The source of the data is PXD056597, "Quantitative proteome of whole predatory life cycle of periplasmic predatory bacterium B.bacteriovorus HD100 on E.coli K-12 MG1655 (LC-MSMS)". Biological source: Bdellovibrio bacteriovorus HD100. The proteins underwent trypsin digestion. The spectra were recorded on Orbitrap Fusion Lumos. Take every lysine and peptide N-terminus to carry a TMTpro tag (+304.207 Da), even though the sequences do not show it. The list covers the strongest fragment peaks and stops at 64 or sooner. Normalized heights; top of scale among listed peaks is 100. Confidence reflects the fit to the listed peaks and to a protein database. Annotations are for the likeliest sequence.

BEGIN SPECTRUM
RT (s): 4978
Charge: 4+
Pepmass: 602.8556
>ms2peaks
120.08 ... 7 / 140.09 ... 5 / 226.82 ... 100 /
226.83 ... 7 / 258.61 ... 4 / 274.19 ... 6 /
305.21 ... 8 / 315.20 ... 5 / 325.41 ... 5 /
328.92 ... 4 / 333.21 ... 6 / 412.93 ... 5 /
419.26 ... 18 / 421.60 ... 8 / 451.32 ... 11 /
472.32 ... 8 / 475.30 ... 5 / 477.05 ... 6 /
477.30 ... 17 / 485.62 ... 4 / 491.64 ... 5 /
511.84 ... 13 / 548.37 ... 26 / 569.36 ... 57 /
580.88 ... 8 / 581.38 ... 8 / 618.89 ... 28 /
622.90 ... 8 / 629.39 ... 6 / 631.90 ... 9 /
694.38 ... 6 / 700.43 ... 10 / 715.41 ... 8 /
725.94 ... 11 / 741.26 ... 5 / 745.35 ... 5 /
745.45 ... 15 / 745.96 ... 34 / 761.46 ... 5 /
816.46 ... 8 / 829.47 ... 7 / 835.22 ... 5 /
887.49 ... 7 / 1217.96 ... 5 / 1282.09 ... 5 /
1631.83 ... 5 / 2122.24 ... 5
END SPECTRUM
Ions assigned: 569.36: b5²⁺; 618.89: b6²⁺; 477.30: b2; 511.84: b4²⁺; 725.94: b8²⁺; 715.41: y6; 305.21: cleaved tag; 472.32: y4; 816.46: y7; 887.49: y8; 274.19: y2; 761.46: b9²⁺
Peptide call: TALKDVVDAATNEVVVR (0.99)
PTMs: only the fixed ones
Formula: C93[13C]14H184N24[15N]4O33
Monoisotopic mass: 2407.3932 Da
Intensity explained: 32%
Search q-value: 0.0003
From protein: DNA-directed RNA polymerase subunit beta' (rpoC, Q6MJ10)
Protein positions: 829-845
Stretches of unproven order: T1-A2, L3-K4, V7-D8, N12-E13, V16-R17